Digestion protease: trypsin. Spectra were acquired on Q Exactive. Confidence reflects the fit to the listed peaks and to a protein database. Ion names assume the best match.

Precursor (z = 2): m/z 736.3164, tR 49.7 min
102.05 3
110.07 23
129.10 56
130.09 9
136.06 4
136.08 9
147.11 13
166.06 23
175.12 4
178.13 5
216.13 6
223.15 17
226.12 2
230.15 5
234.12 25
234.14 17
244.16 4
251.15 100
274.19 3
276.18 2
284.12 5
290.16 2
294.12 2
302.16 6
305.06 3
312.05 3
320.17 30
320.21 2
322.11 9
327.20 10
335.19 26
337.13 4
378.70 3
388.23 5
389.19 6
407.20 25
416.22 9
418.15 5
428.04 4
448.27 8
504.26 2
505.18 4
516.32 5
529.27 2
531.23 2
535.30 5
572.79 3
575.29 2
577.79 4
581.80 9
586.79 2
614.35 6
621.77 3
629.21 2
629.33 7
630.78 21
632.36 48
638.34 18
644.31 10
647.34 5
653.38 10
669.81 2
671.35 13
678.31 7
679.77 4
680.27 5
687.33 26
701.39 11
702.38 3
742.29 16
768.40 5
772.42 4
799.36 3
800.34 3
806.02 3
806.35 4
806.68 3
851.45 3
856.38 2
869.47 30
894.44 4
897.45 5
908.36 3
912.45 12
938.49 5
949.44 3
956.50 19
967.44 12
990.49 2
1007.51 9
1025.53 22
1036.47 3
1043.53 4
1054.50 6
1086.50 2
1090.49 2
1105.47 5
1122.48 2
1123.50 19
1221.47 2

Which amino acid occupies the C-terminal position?
Lysine [K].

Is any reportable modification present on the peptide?
Yes (phosphorylation on S3 and phosphorylation on S7).

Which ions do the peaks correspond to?
y1	147.11
y2	234.14
y3	335.19
y4	448.27
y6	632.36
y7	799.36
y9	967.44
y11	1221.47
y12^2	679.77
b2	251.15
b3	418.15
b4	505.18
y1-18	129.10
y1-17	130.09
y2-18	216.13
y6-18	614.35
y7-98	701.39
y8-98	772.42
y9-98	869.47
y9-18	949.44
y10-98	956.50
y10-18	1036.47
y11-98	1123.50
y12-98^2	630.78
b3-98	320.17
b4-98	407.20
b6-98	575.29
b7-98	742.29
a2	223.15
precursor-98^2	687.33
internal HS(+79.97)	305.06
Imm-H	110.07
y12^2 isotope	680.27

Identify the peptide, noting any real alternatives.
LHS(+79.97)SPAS(+79.97)PSLTSK 0.98

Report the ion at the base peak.
m/z 251.15 is labelled b2, which refers to the first 2 residues (LH), charge 1+.

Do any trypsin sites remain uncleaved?
No, none.